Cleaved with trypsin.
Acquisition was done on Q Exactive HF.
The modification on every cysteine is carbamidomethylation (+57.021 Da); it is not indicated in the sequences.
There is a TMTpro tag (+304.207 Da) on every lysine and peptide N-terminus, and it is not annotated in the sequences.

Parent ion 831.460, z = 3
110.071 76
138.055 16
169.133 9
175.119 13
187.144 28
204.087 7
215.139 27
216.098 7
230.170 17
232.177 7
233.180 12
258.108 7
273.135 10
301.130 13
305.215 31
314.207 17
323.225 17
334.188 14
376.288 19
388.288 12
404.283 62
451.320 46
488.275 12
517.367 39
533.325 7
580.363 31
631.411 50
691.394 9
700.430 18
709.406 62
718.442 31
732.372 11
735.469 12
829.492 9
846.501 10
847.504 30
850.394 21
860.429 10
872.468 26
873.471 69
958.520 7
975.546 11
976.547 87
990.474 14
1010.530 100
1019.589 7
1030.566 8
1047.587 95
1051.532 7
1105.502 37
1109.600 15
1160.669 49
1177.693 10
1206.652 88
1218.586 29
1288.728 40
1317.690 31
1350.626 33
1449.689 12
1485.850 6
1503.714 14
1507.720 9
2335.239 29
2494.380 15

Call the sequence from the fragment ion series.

Precursor m/z 831.460 at 3+ works out to 2491.358 Da neutral mass.

From the C-terminus, the y series, with water plus one proton (19.018) as its origin:
y1 451.320: +432.302 = K(+304.21)
y2 580.363: +129.043 = E
y3 709.406: +129.043 = E
y4 872.468: +163.062 = Y
The whole peptide (MH+) lies 1619.90 above the last y ion, matching a gap, left open

Take a proton (1.007) as the start and read the b series from the N-terminus:
b1 404.283: +403.276 = V with the terminal +304.21
b2 517.367: +113.084 = L/I
b3 631.411: +114.044 = N
b4 718.442: +87.031 = S
b5 846.501: +128.059 = Q
b6 975.546: +129.045 = E

b 975.546 plus y 872.468 differs from the neutral mass plus two protons by 645.36 = a gap, left open

Reading, N- to C-terminus: VLNSQE[gap 645.36]YEEK (unresolved stretches are given as masses). Any L could be I.

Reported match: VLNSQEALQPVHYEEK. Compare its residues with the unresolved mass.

- ALQPVH: calculated 645.360, observed 645.36
The peptide's calculated mass is 2491.357 Da.

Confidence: 0.99
Fragment matches: 110.071 is H immonium, 709.406 is y3, 404.283 is b1, 631.411 is b3, 451.320 is y1, 517.367 is b2, 580.363 is y2, 718.442 is b4, 305.215 is whole tag, 872.468 is y4, 376.288 is a1, 700.430 is b4-H2O, 334.188 is int PVH, 975.546 is b6, 846.501 is b5, 691.394 is y3-H2O, 958.520 is b6-NH3